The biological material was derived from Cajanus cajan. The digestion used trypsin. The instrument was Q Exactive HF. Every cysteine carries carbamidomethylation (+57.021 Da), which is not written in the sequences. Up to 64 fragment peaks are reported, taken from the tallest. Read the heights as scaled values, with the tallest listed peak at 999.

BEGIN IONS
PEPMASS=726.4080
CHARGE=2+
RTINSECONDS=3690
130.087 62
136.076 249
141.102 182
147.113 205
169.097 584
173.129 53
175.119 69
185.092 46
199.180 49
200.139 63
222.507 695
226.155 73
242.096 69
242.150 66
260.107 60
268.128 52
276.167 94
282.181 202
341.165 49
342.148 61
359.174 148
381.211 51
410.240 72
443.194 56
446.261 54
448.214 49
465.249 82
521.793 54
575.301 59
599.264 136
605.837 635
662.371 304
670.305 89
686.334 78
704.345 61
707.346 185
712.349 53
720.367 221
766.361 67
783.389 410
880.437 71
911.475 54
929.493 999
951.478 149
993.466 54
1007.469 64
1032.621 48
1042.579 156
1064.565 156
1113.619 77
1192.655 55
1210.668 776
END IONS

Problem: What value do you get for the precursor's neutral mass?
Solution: The calculation (m/z − 1.00728) × 2 returns 1450.801 Da.

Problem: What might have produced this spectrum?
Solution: GAIPALPKEEDALK, probability 99%

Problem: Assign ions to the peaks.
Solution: y1 (147.113), y4 (446.261), y5 (575.301), y6 (704.345), y8 (929.493), y8 2+ (465.249), y9 (1042.579), y9 2+ (521.793), y10 (1113.619), y11 (1210.668), y11 2+ (605.837), b3 (242.150), b5 (410.240), y1-NH3 (130.087), y6-H2O (686.334), y8-H2O (911.475), y11-H2O (1192.655), int(PA-CO) (141.102), int(PA) (169.097), int(PK) (226.155), int(AIP) (282.181), int(PKEED) (599.264), int(PKEEDA) (670.305)